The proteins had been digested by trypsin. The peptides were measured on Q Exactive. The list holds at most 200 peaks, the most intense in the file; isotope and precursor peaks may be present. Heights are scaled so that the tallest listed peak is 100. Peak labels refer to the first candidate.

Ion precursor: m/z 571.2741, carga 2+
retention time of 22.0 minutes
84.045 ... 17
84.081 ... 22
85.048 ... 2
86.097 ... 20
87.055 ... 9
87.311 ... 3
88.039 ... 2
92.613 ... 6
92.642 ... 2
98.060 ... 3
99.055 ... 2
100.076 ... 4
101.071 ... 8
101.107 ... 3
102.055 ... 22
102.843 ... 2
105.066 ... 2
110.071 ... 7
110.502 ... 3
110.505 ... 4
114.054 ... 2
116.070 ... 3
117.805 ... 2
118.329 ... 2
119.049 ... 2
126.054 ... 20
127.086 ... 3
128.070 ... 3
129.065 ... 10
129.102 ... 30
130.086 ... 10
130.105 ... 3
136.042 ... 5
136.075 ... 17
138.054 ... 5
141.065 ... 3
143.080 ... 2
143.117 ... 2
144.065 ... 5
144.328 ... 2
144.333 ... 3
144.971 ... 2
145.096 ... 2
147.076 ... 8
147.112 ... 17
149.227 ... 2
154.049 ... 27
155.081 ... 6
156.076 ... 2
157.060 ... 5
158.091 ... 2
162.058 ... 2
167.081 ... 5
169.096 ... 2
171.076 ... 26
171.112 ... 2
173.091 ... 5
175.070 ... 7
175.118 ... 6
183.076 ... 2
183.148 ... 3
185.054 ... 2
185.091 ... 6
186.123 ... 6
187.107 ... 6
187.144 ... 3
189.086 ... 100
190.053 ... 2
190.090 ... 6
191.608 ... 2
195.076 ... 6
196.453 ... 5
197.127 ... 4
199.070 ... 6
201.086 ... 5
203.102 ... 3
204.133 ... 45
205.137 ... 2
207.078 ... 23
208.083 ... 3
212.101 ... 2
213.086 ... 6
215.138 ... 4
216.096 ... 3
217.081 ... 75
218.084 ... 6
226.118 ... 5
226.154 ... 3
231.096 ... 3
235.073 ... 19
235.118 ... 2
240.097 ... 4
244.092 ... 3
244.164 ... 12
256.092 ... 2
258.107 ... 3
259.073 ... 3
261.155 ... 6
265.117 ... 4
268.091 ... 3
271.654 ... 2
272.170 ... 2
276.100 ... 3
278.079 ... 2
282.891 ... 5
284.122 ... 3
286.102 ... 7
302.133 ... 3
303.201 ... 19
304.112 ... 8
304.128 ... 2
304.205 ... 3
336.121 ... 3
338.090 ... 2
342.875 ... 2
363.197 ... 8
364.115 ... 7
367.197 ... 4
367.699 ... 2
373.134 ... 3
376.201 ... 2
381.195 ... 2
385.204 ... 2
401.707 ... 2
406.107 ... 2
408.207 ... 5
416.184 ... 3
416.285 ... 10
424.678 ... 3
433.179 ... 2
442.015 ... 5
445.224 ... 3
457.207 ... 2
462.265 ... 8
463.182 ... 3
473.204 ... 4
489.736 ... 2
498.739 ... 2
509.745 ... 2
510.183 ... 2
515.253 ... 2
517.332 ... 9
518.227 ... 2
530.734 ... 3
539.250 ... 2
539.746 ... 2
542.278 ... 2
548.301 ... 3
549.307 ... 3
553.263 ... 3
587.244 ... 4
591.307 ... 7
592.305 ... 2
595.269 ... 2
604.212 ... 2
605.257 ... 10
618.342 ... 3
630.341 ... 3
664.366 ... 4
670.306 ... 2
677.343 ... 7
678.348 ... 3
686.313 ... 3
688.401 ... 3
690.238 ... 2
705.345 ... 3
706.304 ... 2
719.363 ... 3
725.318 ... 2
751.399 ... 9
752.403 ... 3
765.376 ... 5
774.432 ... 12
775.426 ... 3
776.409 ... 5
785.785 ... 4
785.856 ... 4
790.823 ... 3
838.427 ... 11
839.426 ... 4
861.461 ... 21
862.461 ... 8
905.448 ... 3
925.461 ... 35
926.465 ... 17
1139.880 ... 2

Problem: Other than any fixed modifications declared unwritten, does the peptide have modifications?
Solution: Yes, specifically oxidation on M6.

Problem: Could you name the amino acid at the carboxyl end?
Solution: Lysine, K.

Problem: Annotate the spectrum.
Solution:
147.112	y1 +K
204.133	y2 +G
303.201	y3 +V
416.285	y4 +L
517.332	y5 +T
664.366	y6 +M[Oxidation]
751.399	y7 +S
376.201	y7^2+
838.427	y8 +S
925.461	y9 +S
217.081	b2 +SE
304.112	b3 +S
129.102	y1-H2O
130.086	y1-NH3
186.123	y2-H2O
187.107	y2-NH3
367.197	y7-H2O^2+
774.432	y8-CH4SO
861.461	y9-CH4SO
199.070	b2-H2O
286.102	b3-H2O
373.134	b4-H2O
189.086	a2
147.076	int SS-CO
157.060	int SS-H2O
175.070	int SS
187.144	int TL-CO
197.127	int TL-H2O
207.078	int SM[Oxidation]-CO
215.138	int TL
235.073	int SM[Oxidation]
336.121	int SM[Oxidation]T
84.045	immonium E-H2O
84.081	immonium K-NH3
86.097	immonium L/I
101.107	immonium K
102.055	immonium E
85.048	immonium E-H2O 13C
130.105	y1-H2O 13C
190.090	a2 13C
205.137	y2 13C
208.083	int SM[Oxidation]-CO 13C
218.084	b2 13C
304.205	y3 13C
367.699	y7-H2O^2+ 13C
752.403	y7 13C
839.426	y8 13C
862.461	y9-CH4SO 13C
926.465	y9 13C

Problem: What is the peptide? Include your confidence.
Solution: SESSSM[Oxidation]TLVGK - 99%

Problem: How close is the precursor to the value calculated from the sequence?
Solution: The theoretical value, m/z 571.2739, yields a relative error of +0.3 ppm.

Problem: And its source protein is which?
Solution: Vesicle-fusing ATPase (NSF, A0A671XHF0), residues 181 to 191.